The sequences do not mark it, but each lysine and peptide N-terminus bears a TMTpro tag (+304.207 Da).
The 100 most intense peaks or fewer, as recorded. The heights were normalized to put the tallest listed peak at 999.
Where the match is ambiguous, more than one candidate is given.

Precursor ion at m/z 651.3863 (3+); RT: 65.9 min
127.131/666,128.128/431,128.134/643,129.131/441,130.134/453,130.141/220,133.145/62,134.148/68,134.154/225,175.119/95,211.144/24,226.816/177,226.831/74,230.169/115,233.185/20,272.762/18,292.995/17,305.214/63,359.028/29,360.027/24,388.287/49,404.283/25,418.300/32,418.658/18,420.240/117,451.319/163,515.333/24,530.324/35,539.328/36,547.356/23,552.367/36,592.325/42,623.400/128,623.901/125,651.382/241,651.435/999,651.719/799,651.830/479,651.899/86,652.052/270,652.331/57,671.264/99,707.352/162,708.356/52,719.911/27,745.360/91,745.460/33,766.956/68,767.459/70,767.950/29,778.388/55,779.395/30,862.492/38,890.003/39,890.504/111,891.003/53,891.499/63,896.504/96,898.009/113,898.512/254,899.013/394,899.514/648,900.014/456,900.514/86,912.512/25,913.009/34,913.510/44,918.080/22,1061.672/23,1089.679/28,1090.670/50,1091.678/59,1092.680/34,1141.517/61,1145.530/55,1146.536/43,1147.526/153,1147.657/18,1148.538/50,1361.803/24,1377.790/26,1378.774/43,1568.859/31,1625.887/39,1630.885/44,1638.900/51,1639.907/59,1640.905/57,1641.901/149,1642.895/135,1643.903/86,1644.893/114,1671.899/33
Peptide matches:
1. DTADALNKLNLR - 0.90
Mods: only the fixed ones | Chemical formula: C72[13C]14H148N20[15N]4O26 | Calculated mass: 1951.1348 Da | Precursor error: +1.2 ppm | Measured neutral mass: 1951.137 Da
Identified fragments: 175.119 -> y(1); 515.333 -> y(4); 1061.672 -> y(6); 623.400 -> y(8) 2+; 766.956 -> y(11) 2+; 420.240 -> b(1); 592.325 -> b(3); 707.352 -> b(4); 778.388 -> b(5); 651.382 -> p 3+; 305.214 -> whole tag; 127.131 -> reporter ion; 128.128 -> reporter ion; 128.134 -> reporter ion; 129.131 -> reporter ion; 130.134 -> reporter ion; 130.141 -> reporter ion; 133.145 -> reporter ion; 134.148 -> reporter ion; 134.154 -> reporter ion; 623.901 -> y(8) 2+ iso1; 708.356 -> b(4) iso1; 767.459 -> y(11) 2+ iso1; 779.395 -> b(5) iso1

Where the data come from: Enzyme: trypsin. The mass spectrometer was Orbitrap Fusion Lumos.